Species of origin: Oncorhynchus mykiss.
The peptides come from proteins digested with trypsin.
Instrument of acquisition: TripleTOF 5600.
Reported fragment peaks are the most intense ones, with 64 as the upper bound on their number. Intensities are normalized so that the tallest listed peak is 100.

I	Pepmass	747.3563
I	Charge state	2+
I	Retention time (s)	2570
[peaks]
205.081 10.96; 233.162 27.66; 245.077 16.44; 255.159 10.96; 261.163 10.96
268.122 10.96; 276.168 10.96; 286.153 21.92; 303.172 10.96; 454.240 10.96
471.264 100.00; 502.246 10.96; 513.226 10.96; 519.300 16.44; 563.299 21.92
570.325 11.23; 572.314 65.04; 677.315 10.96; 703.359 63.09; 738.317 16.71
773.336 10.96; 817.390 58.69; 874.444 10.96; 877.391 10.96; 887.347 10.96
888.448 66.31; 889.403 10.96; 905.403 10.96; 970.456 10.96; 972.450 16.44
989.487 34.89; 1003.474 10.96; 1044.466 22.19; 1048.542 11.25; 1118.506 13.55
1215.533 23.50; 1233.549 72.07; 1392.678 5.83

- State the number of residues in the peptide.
  It contains 13 residues.

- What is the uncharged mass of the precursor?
  Applying (m/z − 1.00728) × 2 yields 1492.698 Da.

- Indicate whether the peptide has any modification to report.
  No, none to report.

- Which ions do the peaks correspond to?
  303.172: y_2 +QR, 471.264: y_4 +PA, 572.314: y_5 +T, 703.359: y_6 +M, 817.390: y_7 +N, 888.448: y_8 +A, 989.487: y_9 +T, 1118.506: y_10 +E, 1233.549: y_11 +D, 261.163: b_2 +FL, 677.315: b_6, 286.153: y_2-NH3, 454.240: y_4-NH3, 972.450: y_9-NH3, 1215.533: y_11-H2O, 773.336: b_7-H2O, 233.162: a_2, 245.077: internal DE

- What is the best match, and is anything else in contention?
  {"FLDETANMTPAQR": "confident"}

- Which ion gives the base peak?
  Ion y_4 is the peak at m/z 471.264: the last 4 residues (PAQR), charge 1+.